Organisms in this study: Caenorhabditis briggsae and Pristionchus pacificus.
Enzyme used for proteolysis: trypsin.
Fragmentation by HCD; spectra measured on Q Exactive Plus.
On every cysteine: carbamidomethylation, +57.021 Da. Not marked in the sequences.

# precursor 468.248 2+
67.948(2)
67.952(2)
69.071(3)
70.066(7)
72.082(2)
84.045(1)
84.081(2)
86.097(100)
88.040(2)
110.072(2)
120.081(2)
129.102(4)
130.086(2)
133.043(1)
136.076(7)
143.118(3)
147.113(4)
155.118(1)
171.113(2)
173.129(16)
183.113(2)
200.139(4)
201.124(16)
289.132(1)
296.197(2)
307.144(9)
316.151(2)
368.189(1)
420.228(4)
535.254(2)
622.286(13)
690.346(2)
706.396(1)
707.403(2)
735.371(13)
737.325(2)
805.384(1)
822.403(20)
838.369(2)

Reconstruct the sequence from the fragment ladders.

The precursor at m/z 468.248 with charge 2+ has a neutral mass of 934.481 Da.

y series read C-terminus first; origin at water plus a proton (19.018):
y1 147.113: +128.095 = K
y2 307.144: +160.031 = C(+57.02)
y3 420.228: +113.084 = L/I
y4 535.254: +115.026 = D
y5 622.286: +87.032 = S
y6 735.371: +113.085 = L/I
y7 822.403: +87.032 = S
MH+ - last y ion: 113.09 = L/I

The peptide assignment is ISISDICK, for which the calculated mass is 934.479 Da. Telling L from I takes more than these masses.

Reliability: 99%
Peaks accounted for:
Imm-L/I 86.097
y7 822.403
a2 173.129
b2 201.124
y5 622.286
y6 735.371
y2 307.144
y1 147.113
y1-H2O 129.102
y3 420.228
Imm-K-NH3 84.081
y4 535.254
y1-NH3 130.086
Imm-D 88.040
b2-H2O 183.113
b3-H2O 296.197
int. ISD 316.151
y6++ 368.189
Imm-C(cam) 133.043
y2-H2O 289.132
y7-NH3 805.384